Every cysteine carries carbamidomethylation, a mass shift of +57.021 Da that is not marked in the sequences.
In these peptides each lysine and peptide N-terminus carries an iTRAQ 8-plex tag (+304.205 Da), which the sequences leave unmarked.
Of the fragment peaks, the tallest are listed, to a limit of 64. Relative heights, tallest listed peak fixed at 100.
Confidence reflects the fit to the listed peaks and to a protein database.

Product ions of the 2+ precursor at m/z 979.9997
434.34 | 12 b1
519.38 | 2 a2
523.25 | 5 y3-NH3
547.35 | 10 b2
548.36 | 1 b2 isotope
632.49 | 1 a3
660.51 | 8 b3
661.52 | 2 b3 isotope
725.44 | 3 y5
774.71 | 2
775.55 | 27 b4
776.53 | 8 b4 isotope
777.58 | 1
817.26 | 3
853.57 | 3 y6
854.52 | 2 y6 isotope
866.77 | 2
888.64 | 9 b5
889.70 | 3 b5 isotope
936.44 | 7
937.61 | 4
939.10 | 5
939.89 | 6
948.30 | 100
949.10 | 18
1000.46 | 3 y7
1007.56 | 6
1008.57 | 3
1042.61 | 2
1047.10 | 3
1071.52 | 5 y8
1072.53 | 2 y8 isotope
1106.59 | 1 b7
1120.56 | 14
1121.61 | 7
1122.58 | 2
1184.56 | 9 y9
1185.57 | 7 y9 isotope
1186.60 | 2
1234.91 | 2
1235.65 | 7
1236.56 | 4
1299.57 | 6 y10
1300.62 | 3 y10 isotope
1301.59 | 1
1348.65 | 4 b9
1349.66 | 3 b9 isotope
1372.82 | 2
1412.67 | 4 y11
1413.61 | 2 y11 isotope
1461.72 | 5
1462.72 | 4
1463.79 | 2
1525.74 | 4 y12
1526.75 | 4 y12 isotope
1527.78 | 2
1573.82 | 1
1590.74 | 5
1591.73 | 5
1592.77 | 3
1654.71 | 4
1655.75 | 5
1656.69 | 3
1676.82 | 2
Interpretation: ELLDLAM(ox)QNAW(diox)FR - high, 85%
Modifications: oxidation on M7 and dioxidation on W11
Molecular formula: C80[13C]7H135N22[15N]O26S
Calculated mass: 1957.9875 Da
Mass error: -1.3 ppm
Matched intensity: 39%
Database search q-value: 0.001
Protein match: ATP-dependent RNA helicase DDX42 (Ddx42, A0A8I5ZLP6)
Observed mass: 1957.985 Da

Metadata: Sample: Rattus rattus. Experimental condition: material: INS-1E insulinoma cells; strain: INS-1E. Enzyme: trypsin. Fragmentation by CID; spectra measured on LTQ Orbitrap Velos. MS2 resolution: low (0.5 m/z tolerance).